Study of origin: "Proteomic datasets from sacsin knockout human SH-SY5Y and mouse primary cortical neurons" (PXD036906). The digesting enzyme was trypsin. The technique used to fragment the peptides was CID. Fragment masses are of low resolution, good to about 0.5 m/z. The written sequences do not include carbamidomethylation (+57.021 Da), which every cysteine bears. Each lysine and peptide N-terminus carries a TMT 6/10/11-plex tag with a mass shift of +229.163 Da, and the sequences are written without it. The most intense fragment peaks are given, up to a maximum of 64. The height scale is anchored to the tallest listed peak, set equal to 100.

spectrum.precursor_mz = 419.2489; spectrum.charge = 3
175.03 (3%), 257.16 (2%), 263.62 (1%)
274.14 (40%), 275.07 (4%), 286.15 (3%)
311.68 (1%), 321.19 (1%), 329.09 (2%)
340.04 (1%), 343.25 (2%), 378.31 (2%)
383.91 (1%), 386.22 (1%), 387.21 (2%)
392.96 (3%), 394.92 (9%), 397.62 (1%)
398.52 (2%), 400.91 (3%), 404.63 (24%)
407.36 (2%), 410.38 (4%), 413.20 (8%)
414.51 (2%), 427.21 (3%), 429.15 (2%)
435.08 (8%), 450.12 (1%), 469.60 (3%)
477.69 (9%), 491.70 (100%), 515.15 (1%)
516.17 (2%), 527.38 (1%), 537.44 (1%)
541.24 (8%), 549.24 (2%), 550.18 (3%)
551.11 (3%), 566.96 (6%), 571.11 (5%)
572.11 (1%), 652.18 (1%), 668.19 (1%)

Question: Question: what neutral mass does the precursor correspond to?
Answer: (m/z − 1.00728) × 3 = 1254.725 Da.

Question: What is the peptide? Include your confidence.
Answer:
- RPTTPAEVR (prob. 99%)

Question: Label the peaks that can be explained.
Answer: y1 at 175.03, y2 at 274.14, y5 2+ at 286.15, b4 2+ at 343.25, b7 2+ at 491.70, b8 2+ at 541.24, y5 at 571.11, y5 iso1 at 572.11

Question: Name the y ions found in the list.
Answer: y1, y2 and y5.

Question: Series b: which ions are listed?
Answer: b4, b7 and b8.